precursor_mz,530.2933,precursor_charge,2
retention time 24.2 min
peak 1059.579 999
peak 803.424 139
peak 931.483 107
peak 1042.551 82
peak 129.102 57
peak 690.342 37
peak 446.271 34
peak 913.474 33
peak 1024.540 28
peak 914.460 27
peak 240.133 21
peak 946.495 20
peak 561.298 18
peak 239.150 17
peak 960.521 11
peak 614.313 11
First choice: KQLEDGRTL (99%)
Mods: none | Formula: C44H78N14O16 | Precursor mass error: +0.0 ppm | Cleavages seen: 5 of 8 | Observed mass: 1058.572 Da
Marked peaks: y4 446.27, y5 +D 561.30, y6 +E 690.34, y7 +L 803.42, y8 +Q 931.48, b5 614.31, y8-H2O 913.47, y8-NH3 914.46, b2-H2O 239.15, b2-NH3 240.13, parent 1059.58

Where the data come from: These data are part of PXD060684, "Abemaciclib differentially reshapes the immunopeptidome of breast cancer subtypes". The origin of the sample is Homo sapiens. Undigested sample; no protease applied. Instrument for these spectra: LTQ FT.